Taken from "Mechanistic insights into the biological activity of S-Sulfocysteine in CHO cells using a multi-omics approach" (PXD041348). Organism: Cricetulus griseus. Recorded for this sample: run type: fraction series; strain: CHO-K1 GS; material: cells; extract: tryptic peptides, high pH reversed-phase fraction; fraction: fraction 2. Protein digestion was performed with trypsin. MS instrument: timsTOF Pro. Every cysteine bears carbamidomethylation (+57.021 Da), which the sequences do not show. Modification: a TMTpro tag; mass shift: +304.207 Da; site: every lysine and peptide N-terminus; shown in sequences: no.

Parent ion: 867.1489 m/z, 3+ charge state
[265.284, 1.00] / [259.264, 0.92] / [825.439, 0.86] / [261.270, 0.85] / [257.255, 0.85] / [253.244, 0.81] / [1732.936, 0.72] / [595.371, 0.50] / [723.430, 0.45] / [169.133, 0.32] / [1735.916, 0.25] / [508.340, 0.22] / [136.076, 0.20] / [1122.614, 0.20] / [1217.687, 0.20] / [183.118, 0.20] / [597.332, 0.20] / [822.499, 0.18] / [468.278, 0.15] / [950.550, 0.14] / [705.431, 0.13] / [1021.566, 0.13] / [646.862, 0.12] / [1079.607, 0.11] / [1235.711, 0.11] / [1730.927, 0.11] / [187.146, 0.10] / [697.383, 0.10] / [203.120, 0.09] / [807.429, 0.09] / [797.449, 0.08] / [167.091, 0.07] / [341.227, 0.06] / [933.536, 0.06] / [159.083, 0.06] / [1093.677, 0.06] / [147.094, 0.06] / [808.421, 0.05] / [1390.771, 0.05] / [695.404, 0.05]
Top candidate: YQTQPVTLGEVEQVQSGK
Chance of being right: 0.99
Close rivals: nothing close
Mods: only the fixed ones
Chemical formula: C102[13C]14H189N25[15N]4O37
Monoisotopic mass: 2598.4150 Da
Order not shown by the fragments: Q2-T3, P5-V6, G9-V11, G17-K18
Fragment ions: 825.439 b4+, 595.371 y3+, 723.430 y4+, 508.340 y2+, 136.076 Y immonium, 1122.614 b7+, 1217.687 b8-H2O+, 822.499 y5+, 468.278 b1+, 950.550 y6+, 705.431 y4-H2O+, 1021.566 b6+, 1079.607 y7+, 1235.711 b8+, 697.383 b3+, 807.429 b4-H2O+, 797.449 a4+, 933.536 y6-NH3+, 808.421 b4-NH3+